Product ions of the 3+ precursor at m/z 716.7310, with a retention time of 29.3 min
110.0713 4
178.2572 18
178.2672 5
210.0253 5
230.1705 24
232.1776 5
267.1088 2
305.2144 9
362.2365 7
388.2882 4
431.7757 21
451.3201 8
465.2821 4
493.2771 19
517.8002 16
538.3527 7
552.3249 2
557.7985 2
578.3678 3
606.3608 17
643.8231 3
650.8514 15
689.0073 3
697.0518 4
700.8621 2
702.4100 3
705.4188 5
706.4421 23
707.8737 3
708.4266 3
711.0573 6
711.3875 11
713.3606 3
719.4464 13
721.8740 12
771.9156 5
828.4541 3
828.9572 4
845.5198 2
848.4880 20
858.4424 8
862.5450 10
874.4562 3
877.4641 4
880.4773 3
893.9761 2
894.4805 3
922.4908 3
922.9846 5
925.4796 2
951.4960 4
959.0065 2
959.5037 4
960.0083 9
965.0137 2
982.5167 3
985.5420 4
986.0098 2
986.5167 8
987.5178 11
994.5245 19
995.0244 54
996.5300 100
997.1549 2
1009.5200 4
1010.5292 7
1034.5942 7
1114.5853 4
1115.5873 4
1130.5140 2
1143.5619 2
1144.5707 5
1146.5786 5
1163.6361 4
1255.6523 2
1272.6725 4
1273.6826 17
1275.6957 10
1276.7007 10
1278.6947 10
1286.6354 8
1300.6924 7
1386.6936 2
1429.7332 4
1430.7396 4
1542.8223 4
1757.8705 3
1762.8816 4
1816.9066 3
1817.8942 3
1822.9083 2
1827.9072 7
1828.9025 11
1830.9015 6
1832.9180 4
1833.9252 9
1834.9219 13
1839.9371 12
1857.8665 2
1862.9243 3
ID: [TMTpro]-GMIIEHEGDRPASK[TMTpro] (confidence 99%)
Mods: a TMTpro tag on the N-terminus and a TMTpro tag on K14
Monoisotopic mass: 2147.1654 Da
Precursor mass error: +2.7 ppm
Intensity explained: 38%
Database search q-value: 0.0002
Precursor neutral mass: 2147.171 Da
Residues whose order the peaks leave open: G8-D9, P11-A12
Ion assignments: 451.3201 is y1 | 538.3527 is y2 | 706.4421 is y4 | 862.5450 is y5 | 431.7757 is y5++ | 1034.5942 is y7 | 517.8002 is y7++ | 1163.6361 is y8 | 1300.6924 is y9 | 650.8514 is y9++ | 1429.7332 is y10 | 1542.8223 is y11 | 771.9156 is y11++ | 828.4541 is y12++ | 893.9761 is y13++ | 362.2365 is b1 | 493.2771 is b2 | 606.3608 is b3 | 719.4464 is b4 | 848.4880 is b5 | 985.5420 is b6 | 1114.5853 is b7 | 557.7985 is b7++ | 1286.6354 is b9 | 643.8231 is b9++ | 721.8740 is b10++ | 845.5198 is y5-NH3 | 713.3606 is b10-NH3++ | 465.2821 is a2 | 578.3678 is a3 | 711.0573 is precursor-NH3+++ | 110.0713 is H immonium | 305.2144 is intact tag | 711.3875 is precursor-NH3+++ M+1 | 828.9572 is y12++ M+1 | 894.4805 is y13++ M+1 | 1115.5873 is b7 M+1 | 1430.7396 is y10 M+1

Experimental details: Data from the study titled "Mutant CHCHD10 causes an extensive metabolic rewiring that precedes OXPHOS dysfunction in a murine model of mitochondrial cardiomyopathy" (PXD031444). The sample was sourced from Mus musculus. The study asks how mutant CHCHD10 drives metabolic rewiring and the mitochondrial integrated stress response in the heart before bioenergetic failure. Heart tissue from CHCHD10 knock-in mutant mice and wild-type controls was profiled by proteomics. Recorded for this sample: material: heart. Protease used: trypsin. Acquired on Orbitrap Fusion Lumos with HCD.